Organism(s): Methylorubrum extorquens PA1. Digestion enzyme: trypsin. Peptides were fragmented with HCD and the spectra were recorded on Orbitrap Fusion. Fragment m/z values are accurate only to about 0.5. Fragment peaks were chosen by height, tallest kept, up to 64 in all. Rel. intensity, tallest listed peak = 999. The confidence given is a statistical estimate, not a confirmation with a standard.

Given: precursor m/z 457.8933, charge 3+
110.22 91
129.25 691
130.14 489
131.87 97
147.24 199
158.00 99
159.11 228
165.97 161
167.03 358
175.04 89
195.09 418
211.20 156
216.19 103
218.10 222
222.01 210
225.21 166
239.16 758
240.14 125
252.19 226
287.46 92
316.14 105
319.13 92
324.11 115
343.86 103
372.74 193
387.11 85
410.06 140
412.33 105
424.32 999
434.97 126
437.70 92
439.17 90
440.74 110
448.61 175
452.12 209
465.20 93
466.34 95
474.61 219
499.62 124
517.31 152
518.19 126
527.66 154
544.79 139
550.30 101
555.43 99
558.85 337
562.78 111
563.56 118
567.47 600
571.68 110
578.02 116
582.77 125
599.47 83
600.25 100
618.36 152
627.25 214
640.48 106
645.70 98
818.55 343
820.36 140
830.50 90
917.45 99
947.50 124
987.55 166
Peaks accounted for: {"y1": 147.24, "y2": 218.10, "y5": 618.36, "y7": 818.55, "y7 2+": 410.06, "y8": 947.50, "y8 2+": 474.61, "y9 2+": 567.47, "y10 3+": 424.32, "b2": 239.16, "b9 2+": 578.02, "y1-H2O": 129.25, "a2": 211.20, "prec-H2O 3+": 452.12, "H immonium": 110.22, "W immonium": 159.11}
Match: THWESLDREAK (very strong)
Mods: none
Molecular formula: C59H90N18O20
Monoisotopic mass: 1370.6579 Da
Bonds covered: 7 of 10
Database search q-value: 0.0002
Order taken from the database: S5-L6, D7-E9